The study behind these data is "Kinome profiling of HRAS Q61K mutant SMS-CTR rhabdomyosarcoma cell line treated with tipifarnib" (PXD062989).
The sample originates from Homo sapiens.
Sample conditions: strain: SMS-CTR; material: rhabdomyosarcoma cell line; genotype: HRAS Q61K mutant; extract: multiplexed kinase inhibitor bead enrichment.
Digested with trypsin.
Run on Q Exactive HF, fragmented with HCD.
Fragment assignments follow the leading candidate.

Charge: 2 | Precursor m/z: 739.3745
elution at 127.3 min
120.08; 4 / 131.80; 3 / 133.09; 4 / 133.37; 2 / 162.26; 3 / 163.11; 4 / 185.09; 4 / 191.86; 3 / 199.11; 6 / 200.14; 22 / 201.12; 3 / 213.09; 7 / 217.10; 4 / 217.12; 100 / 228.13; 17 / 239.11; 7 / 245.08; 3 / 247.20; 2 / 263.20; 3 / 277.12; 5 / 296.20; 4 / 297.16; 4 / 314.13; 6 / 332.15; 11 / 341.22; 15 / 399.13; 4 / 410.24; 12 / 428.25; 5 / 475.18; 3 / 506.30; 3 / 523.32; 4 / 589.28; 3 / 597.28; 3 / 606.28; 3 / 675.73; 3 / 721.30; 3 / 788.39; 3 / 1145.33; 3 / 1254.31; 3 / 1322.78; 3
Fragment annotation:
- 120.08: imm F
- 185.09: int(DP-CO)
- 199.11: y2-H2O
- 200.14: a2
- 201.12: int(LS)
- 213.09: int(DP)
- 217.12: y2
- 228.13: b2
- 245.08: int(ED)
- 277.12: int(FE)
- 314.13: y3-H2O
- 332.15: y3
- 341.22: b3
- 410.24: b4-H2O
- 428.25: b4
- 523.32: b5-H2O
Putative peptide: NLLSLFEDTLDPT, 90%
Modified residues: none; Formula: C66H104N14O24; Theoretical neutral mass: 1476.7348 Da; Cleavages seen: 5 of 12; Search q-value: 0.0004; Protein match: Membrane-associated tyrosine- and threonine-specific cdc2-inhibitory kinase (PKMYT1, Q99640)